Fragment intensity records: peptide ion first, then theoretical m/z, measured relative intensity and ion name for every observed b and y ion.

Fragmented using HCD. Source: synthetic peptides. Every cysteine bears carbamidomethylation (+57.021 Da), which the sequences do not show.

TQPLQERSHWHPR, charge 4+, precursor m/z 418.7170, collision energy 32
175.119: 14 y1+,
205.119: 2 y3++,
230.114: 18 b2+,
272.172: 27 y2+,
298.159: 3 y4++,
366.688: 1 y5++,
409.231: 16 y3+,
411.539: 2 y9+++,
449.234: 6 y10+++,
481.585: 29 y11+++,
488.255: 10 y7++,
524.271: 1 y12+++,
552.776: 13 y8++,
595.310: 13 y4+,
616.805: 85 y9++,
673.347: 100 y10++,
697.352: 1 b6+,
732.369: 3 y5+,
819.401: 4 y6+

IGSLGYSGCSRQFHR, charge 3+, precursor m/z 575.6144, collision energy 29
171.113: 13 b2+,
175.119: 10 y1+,
258.145: 12 b3+,
524.249: 6 y8++,
567.765: 18 y9++,
649.296: 20 y10++,
677.807: 100 y11++,
734.349: 25 y12++,
777.865: 39 y13++,
806.376: 89 y14++

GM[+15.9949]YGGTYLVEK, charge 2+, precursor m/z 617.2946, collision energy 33
147.113: 24 y1+,
205.064: 100 b2+,
276.155: 31 y2+,
368.127: 8 b3+,
375.224: 44 y3+,
425.149: 2 b4+,
488.308: 29 y4+,
515.266: 1 y9++,
651.371: 18 y5+,
752.419: 9 y6+,
809.440: 25 y7+,
866.462: 67 y8+,
1029.525: 65 y9+

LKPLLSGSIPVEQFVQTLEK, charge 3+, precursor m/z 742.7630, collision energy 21
147.113: 11 y1+,
242.186: 12 b2+,
276.155: 10 y2+,
432.745: 5 y7++,
455.292: 10 b9++,
490.287: 11 y4+,
496.774: 6 y8++,
503.818: 9 b10++,
617.874: 12 b12++,
618.346: 33 y5+,
659.356: 100 y11++,
681.903: 20 b13++,
717.414: 42 y6+,
755.437: 11 b14++,
796.493: 18 b8+,
864.483: 27 y7+,
909.577: 44 b9+,
919.525: 8 b17++,
992.541: 26 y8+,
993.051: 16 y18++,
1105.698: 8 b11+,
1121.584: 18 y9+,
1234.741: 8 b12+,
1317.705: 17 y11+

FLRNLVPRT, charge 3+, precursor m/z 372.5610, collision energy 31
120.066: 1 y1+,
187.113: 2 y3++,
209.134: 1 b3++,
261.160: 1 b2+,
266.156: 1 b4++,
276.167: 3 y2+,
322.698: 1 b5++,
372.232: 2 b6++,
373.219: 100 y3+,
417.261: 8 b3+,
428.262: 5 y7++,
472.288: 6 y4+,
484.804: 8 y8++,
531.304: 34 b4+,
644.388: 22 b5+,
699.415: 2 y6+